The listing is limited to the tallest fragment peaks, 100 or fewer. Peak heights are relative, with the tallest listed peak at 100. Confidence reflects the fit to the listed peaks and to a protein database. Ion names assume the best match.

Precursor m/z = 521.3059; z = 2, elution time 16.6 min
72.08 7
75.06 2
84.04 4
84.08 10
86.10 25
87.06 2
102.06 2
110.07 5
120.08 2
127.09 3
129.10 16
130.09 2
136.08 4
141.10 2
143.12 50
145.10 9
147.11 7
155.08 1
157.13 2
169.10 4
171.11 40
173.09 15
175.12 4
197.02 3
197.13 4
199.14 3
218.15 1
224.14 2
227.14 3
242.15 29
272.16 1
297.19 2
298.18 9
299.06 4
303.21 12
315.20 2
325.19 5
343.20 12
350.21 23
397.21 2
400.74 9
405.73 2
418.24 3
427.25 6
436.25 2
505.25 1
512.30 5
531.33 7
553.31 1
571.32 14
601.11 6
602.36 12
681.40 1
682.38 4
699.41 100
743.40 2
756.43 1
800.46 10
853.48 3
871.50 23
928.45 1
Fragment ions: 147.11 y1, 303.21 y2, 418.24 y3, 531.33 y4, 602.36 y5, 699.41 y6, 350.21 y6++, 800.46 y7, 400.74 y7++, 871.50 y8, 436.25 y8++, 171.11 b2, 242.15 b3, 343.20 b4, 129.10 y1-H2O, 130.09 y1-NH3, 681.40 y6-H2O, 427.25 y8-H2O++, 224.14 b3-H2O, 325.19 b4-H2O, 143.12 a2, 315.20 a4, 512.30 parent-H2O++, 141.10 int. PA-CO, 145.10 int. AT-CO, 155.08 int. AT-H2O, 169.10 int. PA, 173.09 int. AT, 397.21 int. PALD, 553.31 int. PALDR, 84.08 immonium K-NH3, 86.10 immonium L/I
Top candidate: GIATPALDRK (prob. 0.99)
Modifications: none
Chemical formula: C45H80N14O14
Error: -0.6 ppm
Matched intensity: 82%
Cleavages seen: 8 of 9
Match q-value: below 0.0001
Protein: V-type proton ATPase catalytic subunit A (SMACR_07533, A0A8S8ZUJ3)
Location: 341-350
Precursor neutral mass: 1040.597 Da
Residues the ladder does not order: G1-I2

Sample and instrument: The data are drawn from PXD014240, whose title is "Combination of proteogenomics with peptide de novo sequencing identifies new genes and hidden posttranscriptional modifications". Biological source: Sordaria macrospora. Recorded for this sample: strain: R19027 (wild type); genotype: wild type; genome: PRJNA391581; material: mycelium; time: 7 days; medium: BMM liquid medium; method: trypsin digestion, pH 8. Digestion enzyme: trypsin.